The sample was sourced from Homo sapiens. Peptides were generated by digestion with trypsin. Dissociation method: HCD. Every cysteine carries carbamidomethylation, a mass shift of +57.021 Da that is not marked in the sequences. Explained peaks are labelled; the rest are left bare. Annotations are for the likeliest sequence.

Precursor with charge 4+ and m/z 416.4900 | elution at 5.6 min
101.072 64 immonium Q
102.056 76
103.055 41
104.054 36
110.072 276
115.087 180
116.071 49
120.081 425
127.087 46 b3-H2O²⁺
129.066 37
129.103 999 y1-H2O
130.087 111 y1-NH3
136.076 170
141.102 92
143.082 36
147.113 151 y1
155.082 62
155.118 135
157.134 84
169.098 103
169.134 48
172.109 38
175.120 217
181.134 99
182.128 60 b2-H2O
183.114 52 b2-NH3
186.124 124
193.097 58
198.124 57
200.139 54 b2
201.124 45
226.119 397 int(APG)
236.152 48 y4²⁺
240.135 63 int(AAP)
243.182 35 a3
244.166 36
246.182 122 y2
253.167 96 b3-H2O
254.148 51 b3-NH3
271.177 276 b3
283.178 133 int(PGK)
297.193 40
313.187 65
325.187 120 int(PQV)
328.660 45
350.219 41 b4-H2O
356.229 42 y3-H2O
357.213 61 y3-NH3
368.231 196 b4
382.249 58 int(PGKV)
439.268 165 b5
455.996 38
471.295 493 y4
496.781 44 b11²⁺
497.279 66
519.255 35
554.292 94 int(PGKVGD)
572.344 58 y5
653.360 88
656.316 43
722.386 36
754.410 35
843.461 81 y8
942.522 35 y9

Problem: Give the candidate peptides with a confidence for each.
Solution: KAAPAPGKVGDVTPQVK [probable]

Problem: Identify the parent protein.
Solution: Treacle protein (TCOF1, Q13428), residues 237 to 253.